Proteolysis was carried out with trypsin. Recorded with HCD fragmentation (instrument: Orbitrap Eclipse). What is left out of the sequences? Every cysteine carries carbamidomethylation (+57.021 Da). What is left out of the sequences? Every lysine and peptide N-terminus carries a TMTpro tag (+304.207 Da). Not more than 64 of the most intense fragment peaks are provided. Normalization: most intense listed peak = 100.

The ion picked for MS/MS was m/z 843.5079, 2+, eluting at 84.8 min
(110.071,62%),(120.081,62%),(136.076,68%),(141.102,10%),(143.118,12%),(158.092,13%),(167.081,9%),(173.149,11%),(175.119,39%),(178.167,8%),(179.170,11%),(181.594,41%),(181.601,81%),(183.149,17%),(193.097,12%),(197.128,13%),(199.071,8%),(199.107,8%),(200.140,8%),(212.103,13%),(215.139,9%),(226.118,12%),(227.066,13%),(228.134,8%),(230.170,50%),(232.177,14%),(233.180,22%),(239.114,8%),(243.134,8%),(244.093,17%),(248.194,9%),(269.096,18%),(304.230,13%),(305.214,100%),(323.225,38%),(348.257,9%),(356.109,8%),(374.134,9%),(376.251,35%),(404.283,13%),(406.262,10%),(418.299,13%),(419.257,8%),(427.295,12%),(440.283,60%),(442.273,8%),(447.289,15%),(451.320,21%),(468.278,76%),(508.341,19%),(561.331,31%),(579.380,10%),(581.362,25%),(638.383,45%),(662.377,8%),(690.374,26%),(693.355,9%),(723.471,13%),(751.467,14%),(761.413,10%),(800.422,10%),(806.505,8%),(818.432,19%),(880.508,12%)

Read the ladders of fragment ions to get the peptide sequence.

At charge 2+, a precursor m/z of 843.5079 gives a neutral mass of 1685.001 Da.

Start at 19.018 (water plus a proton) and follow the y series from the C-terminus:
y1 451.320: +432.302 = K(+304.21)
y2 508.341: +57.021 = G
y3 579.380: +71.039 = A
y5 806.505: +227.125 = maybe A + R, or L/I + N, or Q + V; order not shown
Gap from the last y ion to MH+: 879.50 = a gap that this step does not resolve

b series (read from the N-terminus; start 1.007, a proton):
b1 468.278: +467.271 = Y with the terminal +304.21
b2 581.362: +113.084 = L/I
b3 638.383: +57.021 = G
b4 751.467: +113.084 = L/I
b5 880.508: +129.041 = E

Together the steps give YLGLE(227.125 Da)AGK, with each open stretch written as its mass. Read L as L or I.

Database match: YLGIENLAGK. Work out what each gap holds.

NL weighs 227.127, for the gap of 227.125.
Whole peptide: calculated 1685.001 Da, measured 1685.001.

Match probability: 0.99
Peak labels: y1 at 451.320 | y2 at 508.341 | y3 at 579.380 | y5 at 806.505 | b1 at 468.278 | b2 at 581.362 | b3 at 638.383 | b4 at 751.467 | b5 at 880.508 | a1 at 440.283 | a4 at 723.471 | Imm-Y at 136.076 | cleaved tag at 305.214